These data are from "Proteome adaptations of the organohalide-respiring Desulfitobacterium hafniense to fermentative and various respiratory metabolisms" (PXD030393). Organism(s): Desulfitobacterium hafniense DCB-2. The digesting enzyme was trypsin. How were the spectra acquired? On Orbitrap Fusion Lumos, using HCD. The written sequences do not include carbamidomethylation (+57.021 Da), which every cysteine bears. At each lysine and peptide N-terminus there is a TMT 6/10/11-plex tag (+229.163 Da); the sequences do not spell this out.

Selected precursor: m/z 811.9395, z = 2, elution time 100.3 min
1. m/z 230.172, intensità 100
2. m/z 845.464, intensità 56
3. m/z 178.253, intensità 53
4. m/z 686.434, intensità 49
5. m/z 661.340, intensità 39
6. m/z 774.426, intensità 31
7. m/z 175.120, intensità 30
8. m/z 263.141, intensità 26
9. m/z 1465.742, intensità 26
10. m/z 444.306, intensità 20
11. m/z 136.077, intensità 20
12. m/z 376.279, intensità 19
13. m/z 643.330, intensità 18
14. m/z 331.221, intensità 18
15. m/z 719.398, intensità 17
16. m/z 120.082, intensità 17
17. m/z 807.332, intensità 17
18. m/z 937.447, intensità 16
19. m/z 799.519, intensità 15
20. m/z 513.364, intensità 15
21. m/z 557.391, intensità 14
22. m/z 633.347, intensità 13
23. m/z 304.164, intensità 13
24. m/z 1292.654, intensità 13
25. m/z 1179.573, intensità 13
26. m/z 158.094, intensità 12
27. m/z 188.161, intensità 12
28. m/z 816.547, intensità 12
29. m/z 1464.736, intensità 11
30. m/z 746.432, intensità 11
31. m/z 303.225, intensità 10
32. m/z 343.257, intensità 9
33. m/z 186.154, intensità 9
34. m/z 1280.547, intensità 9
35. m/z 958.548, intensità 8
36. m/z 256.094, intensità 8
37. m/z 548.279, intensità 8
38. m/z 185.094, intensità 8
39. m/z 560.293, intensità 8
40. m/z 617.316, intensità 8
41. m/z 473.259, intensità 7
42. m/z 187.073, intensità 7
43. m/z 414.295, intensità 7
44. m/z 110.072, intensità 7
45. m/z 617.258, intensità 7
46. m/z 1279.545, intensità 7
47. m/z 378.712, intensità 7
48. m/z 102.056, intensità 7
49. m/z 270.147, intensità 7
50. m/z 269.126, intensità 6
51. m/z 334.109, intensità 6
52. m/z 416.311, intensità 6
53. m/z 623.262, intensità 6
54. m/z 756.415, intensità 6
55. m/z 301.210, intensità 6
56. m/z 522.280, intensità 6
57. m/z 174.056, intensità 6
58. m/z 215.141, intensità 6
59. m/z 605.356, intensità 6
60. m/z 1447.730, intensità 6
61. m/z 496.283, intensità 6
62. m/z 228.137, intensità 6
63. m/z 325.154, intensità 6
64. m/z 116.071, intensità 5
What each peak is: y1 +R at 175.120, y2 +E at 304.164, y7 at 937.447, y9 +LE at 1179.573, y10 +L at 1292.654, b1 +T at 331.221, b2 +L at 444.306, b3 +L at 557.391, b4 +E at 686.434, b5 +I at 799.519, y1-NH3 at 158.094, y5-NH3 at 617.258, y6-NH3 at 807.332, a1 at 303.225, a2 at 416.311, Imm-E at 102.056, whole tag at 230.172
First choice: TLLEIW(+3.99)NSEER (0.90)
Modified residues: oxidation to kynurenine on W6 | Elemental formula: C68[13C]4H116N17[15N]O24 | Calculated mass: 1621.8514 Da | Mass error: +8.0 ppm | Backbone bonds with an ion: 7 of 10 | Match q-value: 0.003 | From protein: Radical SAM domain protein (Dhaf_4173, B8FTT9) | Location: 273-283 | Taxon: Desulfitobacterium hafniense